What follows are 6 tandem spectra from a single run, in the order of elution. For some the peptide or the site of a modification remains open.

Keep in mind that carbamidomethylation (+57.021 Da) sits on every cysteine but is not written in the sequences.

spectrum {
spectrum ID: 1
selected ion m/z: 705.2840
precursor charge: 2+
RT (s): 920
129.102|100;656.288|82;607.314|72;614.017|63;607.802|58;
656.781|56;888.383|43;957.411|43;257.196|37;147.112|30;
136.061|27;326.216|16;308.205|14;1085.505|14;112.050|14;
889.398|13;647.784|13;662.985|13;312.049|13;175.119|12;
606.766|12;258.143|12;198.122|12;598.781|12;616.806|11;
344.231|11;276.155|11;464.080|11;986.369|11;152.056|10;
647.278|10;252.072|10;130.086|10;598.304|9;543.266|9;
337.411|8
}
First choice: KKS[+79.9663]PS[+79.9663]ESTEEK
How sure: unlikely
Other possibilities: KKS[+79.9663]PSES[+79.9663]TEEK - unlikely; KKS[+79.9663]PSEST[+79.9663]EEK - unlikely
Fragment annotation under the best match: 147.112 -> y1, 276.155 -> y2, 986.369 -> y8, 257.196 -> b2, 129.102 -> y1-H2O, 130.086 -> y1-NH3, 258.143 -> y2-H2O, 888.383 -> y8-H3PO4, 326.216 -> b3-H3PO4, 656.288 -> precursor-H3PO4++

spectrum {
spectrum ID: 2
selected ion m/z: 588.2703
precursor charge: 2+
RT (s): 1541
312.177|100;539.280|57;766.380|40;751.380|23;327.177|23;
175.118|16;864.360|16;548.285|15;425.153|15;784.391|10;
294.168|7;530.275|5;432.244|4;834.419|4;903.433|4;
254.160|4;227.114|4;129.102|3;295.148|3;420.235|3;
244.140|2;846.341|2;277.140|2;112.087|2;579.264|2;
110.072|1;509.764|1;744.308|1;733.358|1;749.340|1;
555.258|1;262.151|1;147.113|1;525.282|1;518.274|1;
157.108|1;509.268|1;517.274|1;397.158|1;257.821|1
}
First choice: SRT[+79.9663]PVQDHR
How sure: confident
Modifications: phosphorylation on T3; Elemental formula: C44H75N18O18P; Explained intensity: 84%; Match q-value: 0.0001; Order taken from the database: S1-R2, P4-V5, Q6-D7
Fragment annotation: 175.118 -> y1, 312.177 -> y2, 555.258 -> y4, 751.380 -> y6, 244.140 -> b2, 425.153 -> b3, 864.360 -> b7, 157.108 -> y1-H2O, 294.168 -> y2-H2O, 295.148 -> y2-NH3, 834.419 -> y7-H3PO4, 227.114 -> b2-NH3, 327.177 -> b3-H3PO4, 262.151 -> b5-H3PO4++, 766.380 -> b7-H3PO4, 846.341 -> b7-H2O, 903.433 -> b8-H3PO4, 397.158 -> a3, 539.280 -> precursor-H3PO4++, 579.264 -> precursor-H2O++, 110.072 -> imm H, 112.087 -> imm R-NH3

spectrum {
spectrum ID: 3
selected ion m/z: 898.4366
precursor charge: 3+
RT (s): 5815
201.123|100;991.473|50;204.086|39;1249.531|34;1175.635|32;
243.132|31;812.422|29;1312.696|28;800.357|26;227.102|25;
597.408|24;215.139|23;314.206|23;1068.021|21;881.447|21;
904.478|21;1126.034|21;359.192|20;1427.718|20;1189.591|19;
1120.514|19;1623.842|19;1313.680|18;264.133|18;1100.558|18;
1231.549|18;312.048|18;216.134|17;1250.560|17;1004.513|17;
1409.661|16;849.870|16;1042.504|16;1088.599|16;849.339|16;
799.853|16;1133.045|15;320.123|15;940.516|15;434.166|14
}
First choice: TVLEGGTASSS[+79.9663]PVDHSALSNQSLTVR
How sure: possible
Other possibilities: TVLEGGTAS[+79.9663]SSPVDHSALSNQSLTVR - unlikely; TVLEGGT[+79.9663]ASSSPVDHSALSNQSLTVR - unlikely; TVLEGGTASS[+79.9663]SPVDHSALSNQSLTVR - unlikely
Fragment annotation under the best match: 904.478 -> y8, 1088.599 -> y10, 1175.635 -> y11, 1312.696 -> y12, 1427.718 -> y13, 1623.842 -> y15, 812.422 -> y15++, 201.123 -> b2, 314.206 -> b3, 359.192 -> int SALS

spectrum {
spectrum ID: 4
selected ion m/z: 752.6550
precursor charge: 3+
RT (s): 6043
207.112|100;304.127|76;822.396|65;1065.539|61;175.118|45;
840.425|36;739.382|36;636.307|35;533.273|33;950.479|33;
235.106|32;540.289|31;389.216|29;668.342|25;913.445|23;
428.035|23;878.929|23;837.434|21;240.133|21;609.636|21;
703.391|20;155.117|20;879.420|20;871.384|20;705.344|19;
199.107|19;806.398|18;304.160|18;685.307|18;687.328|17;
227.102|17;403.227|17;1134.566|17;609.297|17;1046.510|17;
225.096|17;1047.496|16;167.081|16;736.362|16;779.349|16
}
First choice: SFS[+79.9663]LGDLSHS[+79.9663]PQTAQHVER
How sure: probable
Other possibilities: S[+79.9663]FSLGDLSHS[+79.9663]PQTAQHVER - unlikely
Modifications: phosphorylation on S3 and phosphorylation on S10; Elemental formula: C89H140N28O37P2; Explained intensity: 67%; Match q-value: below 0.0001; Order taken from the database: S1-F2, S3-L4, G5-S8, H9-S10, P11-Q12
Fragment annotation under the best match: 175.118 -> y1, 304.160 -> y2, 403.227 -> y3, 540.289 -> y4, 668.342 -> y5, 739.382 -> y6, 840.425 -> y7, 1065.539 -> y9, 533.273 -> y9++, 685.307 -> y11++, 871.384 -> y15++, 235.106 -> b2, 950.479 -> y8-H2O, 1134.566 -> y10-H3PO4, 636.307 -> y11-H3PO4++, 736.362 -> y13-H3PO4++, 822.396 -> y15-H3PO4++, 878.929 -> y16-H3PO4++, 304.127 -> b3-H3PO4, 207.112 -> a2, 225.096 -> int SH

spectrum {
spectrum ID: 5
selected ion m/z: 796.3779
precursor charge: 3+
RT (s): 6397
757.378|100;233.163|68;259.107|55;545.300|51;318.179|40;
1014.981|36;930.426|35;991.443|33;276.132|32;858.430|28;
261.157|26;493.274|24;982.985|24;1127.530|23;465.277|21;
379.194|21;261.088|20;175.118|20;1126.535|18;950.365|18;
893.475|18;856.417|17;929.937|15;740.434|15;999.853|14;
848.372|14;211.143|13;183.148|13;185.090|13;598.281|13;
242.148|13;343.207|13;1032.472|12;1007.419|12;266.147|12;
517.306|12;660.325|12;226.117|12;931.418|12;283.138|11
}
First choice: IFGLM[+15.9949]VDRQS[+79.9663]QGTTPDTTPAR
How sure: likely
Other possibilities: IFGLM[+15.9949]VDRQSQGT[+79.9663]TPDTTPAR - unlikely
Fragment annotation under the best match: 175.118 -> y1, 343.207 -> y3, 545.300 -> y5, 660.325 -> y6, 757.378 -> y7, 379.194 -> y7++, 858.430 -> y8, 261.157 -> b2, 318.179 -> b3, 1126.535 -> y11-H2O, 1127.530 -> y11-NH3, 856.417 -> y16-H3PO4++, 929.937 -> y17-H3PO4++, 1014.981 -> y19-H3PO4++, 233.163 -> a2

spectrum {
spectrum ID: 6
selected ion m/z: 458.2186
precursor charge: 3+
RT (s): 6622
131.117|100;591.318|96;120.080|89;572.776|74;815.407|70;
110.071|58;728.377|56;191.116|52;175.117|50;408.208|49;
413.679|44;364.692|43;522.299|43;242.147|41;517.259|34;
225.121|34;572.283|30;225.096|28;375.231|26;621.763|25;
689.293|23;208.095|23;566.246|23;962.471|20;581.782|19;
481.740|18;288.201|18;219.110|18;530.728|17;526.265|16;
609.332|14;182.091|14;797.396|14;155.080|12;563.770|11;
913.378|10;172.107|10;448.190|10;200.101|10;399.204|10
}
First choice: LQAFSHS[+79.9663]FSIR
How sure: confident
Modifications: phosphorylation on S7; Elemental formula: C59H90N17O19P; Explained intensity: 75%; Order taken from the database: L1-Q2
Fragment annotation: 175.117 -> y1, 288.201 -> y2, 375.231 -> y3, 522.299 -> y4, 689.293 -> y5, 413.679 -> y6++, 913.378 -> y7, 530.728 -> y8++, 566.246 -> y9++, 242.147 -> b2, 591.318 -> y5-H3PO4, 728.377 -> y6-H3PO4, 364.692 -> y6-H3PO4++, 815.407 -> y7-H3PO4, 408.208 -> y7-H3PO4++, 448.190 -> y7-H2O++, 962.471 -> y8-H3PO4, 481.740 -> y8-H3PO4++, 517.259 -> y9-H3PO4++, 621.763 -> y10-NH3++, 225.121 -> b2-NH3, 172.107 -> int QA-CO, 191.116 -> int AF-CO, 200.101 -> int QA, 219.110 -> int AF, 225.096 -> int SH, 110.071 -> imm H, 120.080 -> imm F

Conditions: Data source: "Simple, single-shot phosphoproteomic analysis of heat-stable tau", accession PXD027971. Species listed for the study: Macaca mulatta and Rattus norvegicus. The sample: material: dorsolateral prefrontal cortex; time: 25.3 years of age; age group: aged; extract: heat-stable fraction, TiO2 phosphopeptide enrichment. Enzyme: trypsin. The measurements were made on Q Exactive.